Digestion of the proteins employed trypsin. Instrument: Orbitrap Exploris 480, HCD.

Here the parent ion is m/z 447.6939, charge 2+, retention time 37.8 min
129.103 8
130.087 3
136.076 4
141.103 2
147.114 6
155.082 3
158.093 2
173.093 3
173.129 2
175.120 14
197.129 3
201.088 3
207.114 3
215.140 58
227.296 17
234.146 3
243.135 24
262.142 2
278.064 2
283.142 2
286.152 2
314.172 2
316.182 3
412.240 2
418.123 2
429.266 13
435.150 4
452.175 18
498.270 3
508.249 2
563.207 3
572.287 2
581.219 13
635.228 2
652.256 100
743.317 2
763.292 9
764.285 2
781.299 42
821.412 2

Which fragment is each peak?
175.120 = y1 +R; 452.175 = y3 +C[Methylthio]Q; 581.219 = y4 +E; 652.256 = y5 +A; 781.299 = y6 +E; 243.135 = b2 +LE; 314.172 = b3 +A; 158.093 = y1-NH3; 286.152 = y2-NH3; 435.150 = y3-NH3; 563.207 = y4-H2O; 635.228 = y5-NH3; 763.292 = y6-H2O; 215.140 = a2; 173.093 = internal EA-CO; 201.088 = internal EA; 278.064 = internal C[Methylthio]Q

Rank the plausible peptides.
LEAEC[Methylthio]QR
Chance of being right: 99%
Could also be: none

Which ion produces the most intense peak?
Ion: y5. m/z: 652.256. Corresponds to the last 5 residues (AECQR), charge 1+.